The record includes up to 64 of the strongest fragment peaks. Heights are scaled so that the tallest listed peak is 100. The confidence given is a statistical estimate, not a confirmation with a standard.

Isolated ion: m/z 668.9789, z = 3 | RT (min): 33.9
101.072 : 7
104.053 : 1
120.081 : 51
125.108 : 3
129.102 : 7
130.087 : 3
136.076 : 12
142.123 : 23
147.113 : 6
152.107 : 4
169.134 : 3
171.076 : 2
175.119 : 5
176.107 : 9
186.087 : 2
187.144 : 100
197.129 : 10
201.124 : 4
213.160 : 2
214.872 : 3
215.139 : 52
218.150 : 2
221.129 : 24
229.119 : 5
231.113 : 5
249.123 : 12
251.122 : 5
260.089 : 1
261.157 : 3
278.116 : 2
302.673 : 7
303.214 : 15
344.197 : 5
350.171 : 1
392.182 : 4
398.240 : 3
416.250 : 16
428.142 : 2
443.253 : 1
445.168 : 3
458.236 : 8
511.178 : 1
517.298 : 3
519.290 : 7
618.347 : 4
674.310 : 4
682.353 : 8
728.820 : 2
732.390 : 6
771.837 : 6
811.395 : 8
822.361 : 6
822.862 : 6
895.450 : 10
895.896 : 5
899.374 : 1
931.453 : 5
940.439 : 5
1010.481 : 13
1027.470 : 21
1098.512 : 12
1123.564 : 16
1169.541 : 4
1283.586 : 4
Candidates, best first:
1) ITFTSGDNAASEEYTDRK - 99%
Modifications: none
Monoisotopic mass: 2003.9072 Da
Mass error: +3.8 ppm
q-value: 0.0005
Precursor neutral mass: 2003.915 Da
Order taken from the database: I1-T2, S5-D7, T15-D16
Fragment assignments: a2 (187.144); b2 (215.139); imm(F) (120.081); internal-TF-CO (221.129); y8 (1027.470); y2 (303.214); y9 (1098.512); imm(Y) (136.076); internal-TF (249.123); b2-H2O (197.129); y6 (811.395); y5 (682.353); y1-H2O (129.102); y4 (519.290); y15^2 13C (822.862); y14^2 (771.837); y15^2 (822.361); y1 (147.113); y7 (940.439); y16^2 (895.896); internal-TF-H2O (231.113); b3-H2O (344.197); y10 (1169.541); y11 (1283.586); y1-NH3 (130.087); internal-NA (186.087); internal-TFT (350.171); internal-SGD (260.089)

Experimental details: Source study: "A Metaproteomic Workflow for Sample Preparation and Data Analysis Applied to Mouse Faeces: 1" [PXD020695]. Faecal microbial cells extracted in phosphate/Tween buffer, SDS lysis with bead beating, acetone/methanol precipitation, LysC/trypsin digestion, C18 StageTips; EASY-nLC 1200 with 20 cm C18 column, 113 min gradient, Q Exactive HF top-12 DDA with HCD. The sample: organism: mouse gut metagenome; material: faeces. The protease here was trypsin. Setup: Q Exactive HF, HCD.